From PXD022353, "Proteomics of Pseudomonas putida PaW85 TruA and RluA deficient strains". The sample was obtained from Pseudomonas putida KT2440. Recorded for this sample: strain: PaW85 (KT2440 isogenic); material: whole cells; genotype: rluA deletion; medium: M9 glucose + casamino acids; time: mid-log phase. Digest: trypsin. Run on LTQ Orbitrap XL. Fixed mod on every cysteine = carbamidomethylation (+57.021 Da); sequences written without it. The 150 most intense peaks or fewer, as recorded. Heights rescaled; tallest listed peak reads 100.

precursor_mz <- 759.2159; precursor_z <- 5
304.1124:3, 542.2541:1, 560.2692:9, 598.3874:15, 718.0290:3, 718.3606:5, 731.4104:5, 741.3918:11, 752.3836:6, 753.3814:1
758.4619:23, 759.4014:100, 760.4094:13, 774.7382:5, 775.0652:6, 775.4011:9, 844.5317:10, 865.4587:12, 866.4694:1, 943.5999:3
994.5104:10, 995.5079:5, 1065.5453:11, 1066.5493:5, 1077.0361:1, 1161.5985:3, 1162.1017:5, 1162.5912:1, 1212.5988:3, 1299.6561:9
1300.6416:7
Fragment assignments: 598.3874 (y_5); 844.5317 (y_7); 774.7382 (b_21³⁺); 1162.1017 (b_21²⁺ iso1); 718.3606 (b_19³⁺ iso1); 1161.5985 (b_21²⁺); 718.0290 (b_19³⁺); 943.5999 (y_8)
Match: QKPIYHSTYTGRPPDEPAILGVALNEVFVPILQK selected as M+1 (55%)
Neutral mass: 3791.043 Da (M+1 peak)